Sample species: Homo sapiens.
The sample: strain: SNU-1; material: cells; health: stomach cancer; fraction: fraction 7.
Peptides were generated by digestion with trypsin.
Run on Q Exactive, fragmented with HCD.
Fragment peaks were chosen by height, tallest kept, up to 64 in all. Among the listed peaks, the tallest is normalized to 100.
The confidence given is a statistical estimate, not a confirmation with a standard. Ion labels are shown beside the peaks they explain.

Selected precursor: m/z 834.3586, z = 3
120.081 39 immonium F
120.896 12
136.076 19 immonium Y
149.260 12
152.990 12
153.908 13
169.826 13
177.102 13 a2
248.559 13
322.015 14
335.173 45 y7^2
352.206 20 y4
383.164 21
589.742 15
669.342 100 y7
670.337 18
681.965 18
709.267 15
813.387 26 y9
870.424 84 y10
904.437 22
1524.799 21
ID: GFGDGYNGYGGGPGGGNFGGSPGYGGGR[Label:13C(6)] (0.60)
Measured neutral mass: 2500.054 Da